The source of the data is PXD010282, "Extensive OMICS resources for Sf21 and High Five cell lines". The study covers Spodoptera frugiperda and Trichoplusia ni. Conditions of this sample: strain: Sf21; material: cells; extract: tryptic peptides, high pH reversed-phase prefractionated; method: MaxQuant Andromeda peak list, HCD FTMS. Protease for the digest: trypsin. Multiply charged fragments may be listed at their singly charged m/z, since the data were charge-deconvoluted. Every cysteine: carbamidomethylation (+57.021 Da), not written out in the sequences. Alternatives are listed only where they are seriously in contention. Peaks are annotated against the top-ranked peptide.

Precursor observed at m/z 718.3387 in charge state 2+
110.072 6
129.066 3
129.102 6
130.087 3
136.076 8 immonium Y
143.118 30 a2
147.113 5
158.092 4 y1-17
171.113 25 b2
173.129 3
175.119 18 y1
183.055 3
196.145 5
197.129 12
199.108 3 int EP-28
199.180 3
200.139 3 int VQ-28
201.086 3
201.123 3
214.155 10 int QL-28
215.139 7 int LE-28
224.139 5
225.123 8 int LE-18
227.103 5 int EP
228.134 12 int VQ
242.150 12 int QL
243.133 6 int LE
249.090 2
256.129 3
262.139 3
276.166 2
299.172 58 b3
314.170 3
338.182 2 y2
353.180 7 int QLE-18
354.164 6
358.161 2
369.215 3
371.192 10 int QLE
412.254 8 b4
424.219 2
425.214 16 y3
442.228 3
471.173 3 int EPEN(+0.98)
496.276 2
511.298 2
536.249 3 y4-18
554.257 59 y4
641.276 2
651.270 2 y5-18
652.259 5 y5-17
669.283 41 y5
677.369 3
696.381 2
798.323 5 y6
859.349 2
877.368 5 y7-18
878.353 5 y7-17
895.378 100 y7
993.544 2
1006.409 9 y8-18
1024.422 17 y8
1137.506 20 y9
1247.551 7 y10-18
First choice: AVQLEPEN(+0.98)ESYR
How sure: 99%
Modified residues: deamidation on N8
Elemental formula: C61H94N16O24
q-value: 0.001
Order not fixed by the main ion series: A1-V2